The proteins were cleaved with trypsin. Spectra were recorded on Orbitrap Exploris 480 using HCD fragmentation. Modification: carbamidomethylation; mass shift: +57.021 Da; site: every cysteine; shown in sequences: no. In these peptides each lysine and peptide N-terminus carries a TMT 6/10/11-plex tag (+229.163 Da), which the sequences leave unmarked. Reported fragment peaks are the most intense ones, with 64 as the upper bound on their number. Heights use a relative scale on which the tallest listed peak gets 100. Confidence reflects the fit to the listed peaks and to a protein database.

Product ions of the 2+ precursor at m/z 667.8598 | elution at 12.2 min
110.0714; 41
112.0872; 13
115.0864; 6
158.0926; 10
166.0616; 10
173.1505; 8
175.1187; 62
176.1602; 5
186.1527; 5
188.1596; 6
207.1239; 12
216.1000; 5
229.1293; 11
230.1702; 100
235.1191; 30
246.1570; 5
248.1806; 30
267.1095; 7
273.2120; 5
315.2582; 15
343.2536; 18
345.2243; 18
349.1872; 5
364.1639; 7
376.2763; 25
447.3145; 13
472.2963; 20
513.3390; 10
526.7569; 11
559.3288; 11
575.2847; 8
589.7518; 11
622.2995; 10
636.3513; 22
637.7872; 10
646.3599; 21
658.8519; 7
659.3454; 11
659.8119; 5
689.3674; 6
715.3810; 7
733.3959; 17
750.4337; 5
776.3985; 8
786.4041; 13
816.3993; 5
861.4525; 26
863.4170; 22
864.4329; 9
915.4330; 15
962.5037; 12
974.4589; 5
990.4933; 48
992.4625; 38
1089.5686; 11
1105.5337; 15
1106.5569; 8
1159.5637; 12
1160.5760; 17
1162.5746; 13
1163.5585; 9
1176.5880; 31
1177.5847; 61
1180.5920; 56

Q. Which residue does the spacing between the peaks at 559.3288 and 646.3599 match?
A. A residue mass of 87.0320, that of serine (S), matches the observed gap of 87.0311.

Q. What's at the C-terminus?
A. That is arginine (R).

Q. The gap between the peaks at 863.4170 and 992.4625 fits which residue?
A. Spacing 129.0455 -> glutamate (E), residue mass 129.0426.

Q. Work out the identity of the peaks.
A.
112.0872 → Imm-R-NH3
158.0926 → y1-NH3
175.1187 → y1
229.1293 → y2-NH3
230.1702 → cleaved tag
246.1570 → y2
315.2582 → a1
343.2536 → b1
345.2243 → y3
472.2963 → b2
559.3288 → b3
646.3599 → b4
658.8519 → precursor-H2O++
659.3454 → precursor-NH3++
715.3810 → b5-H2O
733.3959 → b5
861.4525 → b6
863.4170 → y8
962.5037 → a7
974.4589 → y9-H2O
990.4933 → b7
992.4625 → y9
1089.5686 → b8

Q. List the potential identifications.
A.
  LESSSQEVAR [very high]

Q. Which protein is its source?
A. Myocilin (MYOC, Q99972), residues 170 to 179.